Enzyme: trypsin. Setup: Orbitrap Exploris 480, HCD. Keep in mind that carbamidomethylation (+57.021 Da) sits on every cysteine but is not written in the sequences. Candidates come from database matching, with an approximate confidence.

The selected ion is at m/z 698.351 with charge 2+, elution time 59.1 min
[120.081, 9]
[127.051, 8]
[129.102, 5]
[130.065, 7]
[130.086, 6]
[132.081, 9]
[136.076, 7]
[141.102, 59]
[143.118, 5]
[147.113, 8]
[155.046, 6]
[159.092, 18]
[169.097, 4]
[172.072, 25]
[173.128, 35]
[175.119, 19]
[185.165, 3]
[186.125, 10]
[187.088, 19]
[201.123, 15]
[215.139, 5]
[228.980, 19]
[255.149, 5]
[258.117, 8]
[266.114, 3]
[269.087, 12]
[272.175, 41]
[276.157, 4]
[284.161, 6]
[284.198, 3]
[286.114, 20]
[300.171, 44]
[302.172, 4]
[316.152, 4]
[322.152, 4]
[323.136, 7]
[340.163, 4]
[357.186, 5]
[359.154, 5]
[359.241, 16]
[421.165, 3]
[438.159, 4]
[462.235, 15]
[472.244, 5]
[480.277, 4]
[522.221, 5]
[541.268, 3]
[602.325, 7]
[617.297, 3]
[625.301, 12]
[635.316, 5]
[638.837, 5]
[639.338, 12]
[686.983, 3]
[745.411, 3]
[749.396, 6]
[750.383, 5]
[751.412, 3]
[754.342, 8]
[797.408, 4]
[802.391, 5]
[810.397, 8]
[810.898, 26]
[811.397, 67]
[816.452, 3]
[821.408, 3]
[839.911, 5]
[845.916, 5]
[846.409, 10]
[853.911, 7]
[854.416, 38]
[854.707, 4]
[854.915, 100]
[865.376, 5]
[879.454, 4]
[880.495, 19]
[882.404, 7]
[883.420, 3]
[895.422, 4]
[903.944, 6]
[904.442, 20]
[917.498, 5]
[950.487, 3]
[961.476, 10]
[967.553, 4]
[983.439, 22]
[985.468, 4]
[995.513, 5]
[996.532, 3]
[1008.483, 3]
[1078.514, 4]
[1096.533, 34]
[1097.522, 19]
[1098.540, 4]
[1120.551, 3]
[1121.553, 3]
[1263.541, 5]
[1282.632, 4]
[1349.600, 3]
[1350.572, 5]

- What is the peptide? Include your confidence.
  {"LWLTQEYWEK": "high"}

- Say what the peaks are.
  * 129.102 = y1-H2O
* 130.086 = y1-NH3
* 136.076 = imm Y
* 147.113 = y1
* 159.092 = imm W
* 272.175 = a2
* 276.157 = y2
* 300.171 = b2
* 462.235 = y3
* 472.244 = int LTQE
* 522.221 = int TQEY
* 625.301 = y4
* 754.342 = y5
* 865.376 = y6-NH3
* 882.404 = y6
* 983.439 = y7
* 1078.514 = y8-H2O
* 1096.533 = y8
* 1120.551 = b8
* 1121.553 = b8 iso1
* 1282.632 = y9

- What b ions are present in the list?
  b2 and b8.

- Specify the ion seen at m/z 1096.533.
  Assignment for m/z 1096.533: y8, i.e. the last 8 residues (LTQEYWEK), charge 1+.